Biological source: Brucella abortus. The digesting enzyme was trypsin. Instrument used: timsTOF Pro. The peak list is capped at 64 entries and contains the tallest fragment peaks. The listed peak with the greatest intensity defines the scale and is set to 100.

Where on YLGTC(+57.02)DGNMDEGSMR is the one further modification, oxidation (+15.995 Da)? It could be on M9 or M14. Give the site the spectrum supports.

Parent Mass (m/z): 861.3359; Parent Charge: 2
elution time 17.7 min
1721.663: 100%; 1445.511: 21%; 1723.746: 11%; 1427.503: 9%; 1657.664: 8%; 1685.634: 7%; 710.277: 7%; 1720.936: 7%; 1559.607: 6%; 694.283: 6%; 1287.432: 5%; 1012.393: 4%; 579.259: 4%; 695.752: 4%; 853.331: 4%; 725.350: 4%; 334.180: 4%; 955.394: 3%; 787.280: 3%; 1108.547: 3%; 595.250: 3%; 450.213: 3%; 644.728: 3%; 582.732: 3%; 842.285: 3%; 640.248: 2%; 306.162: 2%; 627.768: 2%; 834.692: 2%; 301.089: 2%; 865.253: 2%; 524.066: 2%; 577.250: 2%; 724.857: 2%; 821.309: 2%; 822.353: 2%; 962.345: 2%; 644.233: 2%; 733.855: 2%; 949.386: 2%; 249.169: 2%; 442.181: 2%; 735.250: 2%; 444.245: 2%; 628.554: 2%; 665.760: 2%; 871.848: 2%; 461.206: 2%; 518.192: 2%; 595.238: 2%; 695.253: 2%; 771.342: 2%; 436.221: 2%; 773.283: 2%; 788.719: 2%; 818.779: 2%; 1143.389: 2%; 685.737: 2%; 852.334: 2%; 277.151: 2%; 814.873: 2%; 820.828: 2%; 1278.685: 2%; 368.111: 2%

site: M9 | peptide: YLGTC(+57.02)DGNM(+15.99)DEGSMR. The evidence from y4 at 450.213, y5 at 579.259 and y6 at 694.283 fits M9 and not M14.

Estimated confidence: very strong, 99%
Annotation: 306.162 [y2], 450.213 [y4], 579.259 [y5], 694.283 [y6], 1012.393 [y9], 1287.432 [y11], 644.233 [y11++], 1445.511 [y13], 277.151 [b2], 334.180 [b3], 595.250 [b5], 710.277 [b6], 1143.389 [b10], 685.737 [y12-H2O++], 1427.503 [y13-H2O], 577.250 [b5-H2O], 852.334 [parent-H2O++], 1721.663 [parent]